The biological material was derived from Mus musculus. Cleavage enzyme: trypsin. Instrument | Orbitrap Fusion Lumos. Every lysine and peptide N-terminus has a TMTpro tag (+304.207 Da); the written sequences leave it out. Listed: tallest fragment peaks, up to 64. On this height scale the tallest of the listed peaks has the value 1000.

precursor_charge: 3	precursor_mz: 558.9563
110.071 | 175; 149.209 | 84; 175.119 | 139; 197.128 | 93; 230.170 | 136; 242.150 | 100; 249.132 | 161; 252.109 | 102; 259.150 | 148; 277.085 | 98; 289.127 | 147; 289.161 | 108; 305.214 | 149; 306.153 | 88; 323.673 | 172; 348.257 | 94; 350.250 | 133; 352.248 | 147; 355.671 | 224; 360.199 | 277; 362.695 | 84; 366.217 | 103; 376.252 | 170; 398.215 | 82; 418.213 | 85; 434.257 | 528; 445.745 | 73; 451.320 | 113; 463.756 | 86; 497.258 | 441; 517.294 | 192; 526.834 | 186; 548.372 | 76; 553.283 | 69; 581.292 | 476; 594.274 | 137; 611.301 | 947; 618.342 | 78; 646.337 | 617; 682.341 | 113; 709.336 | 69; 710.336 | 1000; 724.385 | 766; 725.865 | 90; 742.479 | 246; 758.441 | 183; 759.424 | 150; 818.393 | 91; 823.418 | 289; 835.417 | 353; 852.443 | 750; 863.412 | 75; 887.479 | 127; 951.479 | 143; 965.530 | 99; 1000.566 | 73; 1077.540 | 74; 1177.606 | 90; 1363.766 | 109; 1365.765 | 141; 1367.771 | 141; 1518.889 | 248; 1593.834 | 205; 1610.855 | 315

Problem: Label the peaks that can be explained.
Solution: 175.119 y1, 289.161 y2, 360.199 y3, 497.258 y4, 249.132 y4(2+), 611.301 y5, 306.153 y5(2+), 724.385 y6, 362.695 y6(2+), 852.443 y7, 965.530 y8, 434.257 b1, 581.292 b2, 710.336 b3, 823.418 b4, 951.479 b5, 594.274 y5-NH3, 835.417 y7-NH3, 418.213 y7-NH3(2+), 1077.540 y9-NH3, 1177.606 y10-CH4SO, 517.294 b2-CH4SO, 646.337 b3-CH4SO, 759.424 b4-CH4SO, 887.479 b5-CH4SO, 1000.566 b6-CH4SO, 682.341 a3, 553.283 precursor-NH3(3+), 242.150 int. IQ, 252.109 int. NH, 277.085 int. M[Oxidation]E, 110.071 imm. H, 305.214 intact tag

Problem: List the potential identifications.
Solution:
#1 EM[Oxidation]EIQLNHANR (near certain)

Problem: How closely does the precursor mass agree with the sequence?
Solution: The m/z should be 558.9566 in theory, so the error is -0.6 ppm.